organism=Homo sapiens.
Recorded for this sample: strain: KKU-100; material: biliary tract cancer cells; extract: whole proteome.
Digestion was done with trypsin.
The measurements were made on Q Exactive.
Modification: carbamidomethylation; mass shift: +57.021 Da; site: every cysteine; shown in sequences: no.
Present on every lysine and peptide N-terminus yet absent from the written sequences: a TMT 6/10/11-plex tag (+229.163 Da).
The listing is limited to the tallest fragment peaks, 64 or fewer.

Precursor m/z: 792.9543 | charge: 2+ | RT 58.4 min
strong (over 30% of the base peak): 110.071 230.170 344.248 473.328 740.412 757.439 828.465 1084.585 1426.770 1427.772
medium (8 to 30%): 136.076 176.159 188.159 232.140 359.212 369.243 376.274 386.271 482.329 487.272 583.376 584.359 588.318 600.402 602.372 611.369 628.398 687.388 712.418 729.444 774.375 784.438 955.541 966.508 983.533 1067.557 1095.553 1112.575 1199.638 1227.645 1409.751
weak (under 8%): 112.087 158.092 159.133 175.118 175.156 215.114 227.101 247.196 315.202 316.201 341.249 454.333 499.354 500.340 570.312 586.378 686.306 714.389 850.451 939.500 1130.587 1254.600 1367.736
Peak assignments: 230.170 -> tag ion, 473.328 -> y2+, 757.439 -> b4+, 828.465 -> y5+, 1084.585 -> a7+, 740.412 -> b4-NH3+, 628.398 -> b3+, 611.369 -> b3-NH3+, 729.444 -> a4+, 1112.575 -> b7+, 386.271 -> b1+, 376.274 -> y1+, 983.533 -> b6+, 784.438 -> precursor-NH3++, 600.402 -> a3+, 1095.553 -> b7-NH3+, 966.508 -> b6-NH3+, 602.372 -> y3+, 955.541 -> a6+, 482.329 -> b2-NH3+, 584.359 -> y3-H2O+, 1199.638 -> y8+, 939.500 -> y6-H2O+, 499.354 -> b2+, 227.101 -> internal EP, 112.087 -> imm(R-NH3), 714.389 -> y4-NH3+
Best match: RLEEPEEPK
Confidence in the match: near certain
Close rivals: none in contention
Modifications: only the fixed ones | Molecular formula: C64[13C]8H119N15[15N]2O22 | Calculated mass: 1583.8925 Da | Bonds covered: 7 of 8 | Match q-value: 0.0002 | Source protein: Eukaryotic translation initiation factor 3 subunit J (EIF3J, O75822) | Species: Homo sapiens | Neutral mass: 1583.894 Da | Order not shown by the fragments: P5-E6